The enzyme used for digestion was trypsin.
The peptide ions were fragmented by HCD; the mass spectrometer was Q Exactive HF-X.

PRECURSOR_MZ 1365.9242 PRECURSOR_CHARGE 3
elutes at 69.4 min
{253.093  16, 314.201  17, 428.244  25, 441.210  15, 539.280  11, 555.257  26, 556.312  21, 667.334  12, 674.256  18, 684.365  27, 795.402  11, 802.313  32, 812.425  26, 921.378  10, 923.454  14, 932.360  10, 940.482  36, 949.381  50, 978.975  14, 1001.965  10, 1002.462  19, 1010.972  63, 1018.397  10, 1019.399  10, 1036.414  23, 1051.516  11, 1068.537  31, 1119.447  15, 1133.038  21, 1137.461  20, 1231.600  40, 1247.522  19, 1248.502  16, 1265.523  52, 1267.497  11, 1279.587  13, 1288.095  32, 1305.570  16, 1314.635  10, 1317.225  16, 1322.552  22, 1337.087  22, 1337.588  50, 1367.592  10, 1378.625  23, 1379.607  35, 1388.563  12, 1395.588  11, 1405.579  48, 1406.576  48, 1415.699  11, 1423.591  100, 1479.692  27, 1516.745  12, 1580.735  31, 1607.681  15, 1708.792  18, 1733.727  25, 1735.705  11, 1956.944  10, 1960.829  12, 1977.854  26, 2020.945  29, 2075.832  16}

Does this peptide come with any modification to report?
Yes, it has phosphorylation on S17, oxidation on M26 and a SILAC label on K35.

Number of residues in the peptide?
It contains 35 residues.

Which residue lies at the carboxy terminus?
K = lysine.

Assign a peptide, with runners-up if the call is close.
HDSYGNQFSTQGTPSGS[+79.9663]PFPSQQTTM[+15.9949]YQQQQQNYK[+4.0251]
P(correct): 90%
Close rivals: HDSYGNQFSTQGTPS[+79.9663]GSPFPSQQTTM[+15.9949]YQQQQQNYK[+4.0251] (prob. 5%)
The fragments leave the site open.

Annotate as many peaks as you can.
253.093 b2, 314.201 y2, 428.244 y3, 441.210 int. PSQQ, 539.280 y4-NH3, 556.312 y4, 667.334 y5-NH3, 674.256 b6, 684.365 y5, 795.402 y6-NH3, 802.313 b7, 812.425 y6, 923.454 y7-NH3, 932.360 b8-NH3, 940.482 y7, 949.381 b8, 978.975 y16-CH4SO(2+), 1001.965 y16-H2O(2+), 1002.462 y16-NH3(2+), 1010.972 y16(2+), 1018.397 b9-H2O, 1019.399 b9-NH3, 1036.414 b9, 1051.516 y8-NH3, 1068.537 y8, 1119.447 b10-H2O, 1133.038 y18(2+), 1137.461 b10, 1231.600 y9, 1247.522 b11-H2O, 1248.502 b11-NH3, 1265.523 b11, 1288.095 y22-H3PO4(2+), 1314.635 y10-CH4SO, 1322.552 b12, 1337.087 y22(2+), 1337.588 y22(2+) isotope, 1378.625 y10, 1395.588 a13, 1405.579 b13-H2O, 1406.576 b13-NH3, 1423.591 b13, 1479.692 y11, 1516.745 y12-CH4SO, 1580.735 y12, 1607.681 b15, 1708.792 y13, 1733.727 b17-H3PO4, 1956.944 y16-CH4SO, 1977.854 b19-H3PO4, 2020.945 y16, 2075.832 b19

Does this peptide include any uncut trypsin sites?
None present.